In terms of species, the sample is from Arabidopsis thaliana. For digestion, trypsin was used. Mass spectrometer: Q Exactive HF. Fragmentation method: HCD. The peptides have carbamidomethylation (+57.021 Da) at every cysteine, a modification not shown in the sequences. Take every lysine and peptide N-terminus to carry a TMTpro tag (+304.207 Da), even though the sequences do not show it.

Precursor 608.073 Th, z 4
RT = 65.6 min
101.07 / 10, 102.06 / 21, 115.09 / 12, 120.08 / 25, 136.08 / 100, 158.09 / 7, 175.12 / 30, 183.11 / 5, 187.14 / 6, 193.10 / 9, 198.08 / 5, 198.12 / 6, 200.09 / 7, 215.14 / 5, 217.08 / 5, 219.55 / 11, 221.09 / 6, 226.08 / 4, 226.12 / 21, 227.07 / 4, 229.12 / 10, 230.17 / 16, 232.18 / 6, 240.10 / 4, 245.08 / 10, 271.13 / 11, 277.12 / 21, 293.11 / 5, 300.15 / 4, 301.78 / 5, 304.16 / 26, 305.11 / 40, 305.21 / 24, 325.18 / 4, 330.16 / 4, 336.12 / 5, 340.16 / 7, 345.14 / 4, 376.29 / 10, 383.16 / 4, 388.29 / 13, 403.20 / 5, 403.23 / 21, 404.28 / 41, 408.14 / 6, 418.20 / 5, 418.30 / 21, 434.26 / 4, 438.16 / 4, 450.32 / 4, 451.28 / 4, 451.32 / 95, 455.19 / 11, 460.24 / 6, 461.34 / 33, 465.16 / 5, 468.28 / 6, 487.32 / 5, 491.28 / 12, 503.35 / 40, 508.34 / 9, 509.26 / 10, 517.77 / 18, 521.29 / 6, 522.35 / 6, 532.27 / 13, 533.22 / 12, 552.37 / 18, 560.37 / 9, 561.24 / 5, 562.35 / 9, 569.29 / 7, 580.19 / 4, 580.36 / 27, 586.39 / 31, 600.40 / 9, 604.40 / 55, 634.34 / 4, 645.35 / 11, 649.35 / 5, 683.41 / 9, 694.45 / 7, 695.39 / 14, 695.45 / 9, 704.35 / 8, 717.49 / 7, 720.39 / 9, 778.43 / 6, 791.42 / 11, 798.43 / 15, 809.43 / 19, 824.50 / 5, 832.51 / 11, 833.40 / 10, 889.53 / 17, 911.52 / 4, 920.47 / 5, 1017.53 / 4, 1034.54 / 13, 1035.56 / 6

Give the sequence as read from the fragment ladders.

In neutral form, the 4+ precursor at m/z 608.073 has a mass of 2428.263 Da.

Stepping through the y ions from the C-terminus, beginning from water plus a proton (19.018):
y1 451.32: +432.30 = K(+304.21)
y2 580.36: +129.04 = E
y3 695.39: +115.03 = D
y4 809.43: +114.04 = N
y6 1034.54: +225.11 = perhaps P + Q (order unknown)
From the last y ion up to MH+: 1394.73 = a stretch that the mass alone does not identify

b ions, from the N-terminus, starting at a proton (1.007):
b1 404.28: +403.27 = V with the terminal +304.21
b2 503.35: +99.07 = V
b3 604.40: +101.05 = T
b4 717.49: +113.09 = L/I
b5 832.51: +115.02 = D
b6 889.53: +57.02 = G

b 889.53 plus y 1034.54 differs from the neutral mass plus two protons by 506.21 = a stretch that the mass alone does not identify

Together the steps give VVTLDG[506.21 Da][225.11 Da]NDEK, with each open stretch written as its mass. I and L are not distinguished.

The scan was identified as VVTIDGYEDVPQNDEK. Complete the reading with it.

Gap 506.21 -> YEDV (506.201)
Gap 225.11 -> PQ (225.111)
Total: 2428.262 Da calculated, 2428.263 Da from the precursor.

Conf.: secure, 99%
Peak annotations: imm. Q = 101.07 | imm. E = 102.06 | imm. Y = 136.08 | internal TI-CO = 187.14 | internal GY-CO = 193.10 | internal PQ-CO = 198.12 | internal TI = 215.14 | internal ED-CO = 217.08 | internal GY = 221.09 | internal PQ = 226.12 | internal ED-H2O = 227.07 | internal ID = 229.12 | internal ED = 245.08 | internal YE = 293.11 | intact tag = 305.21 | internal TID = 330.16 | internal DGY = 336.12 | internal PQN = 340.16 | a1 = 376.29 | b1 = 404.28 | internal YED = 408.14 | y1 = 451.32 | internal PQND = 455.19 | y5-H2O^2+ = 460.24 | internal DGYE = 465.16 | b2 = 503.35 | y6-NH3^2+ = 509.26 | y6^2+ = 517.77 | y2-H2O = 562.35 | y2 = 580.36 | b3-H2O = 586.39 | b3 = 604.40 | y3 = 695.39 | b4 = 717.49 | y4-H2O = 791.42 | y4 = 809.43 | b5 = 832.51 | b6 = 889.53 | y5-NH3 = 920.47 | y6 = 1034.54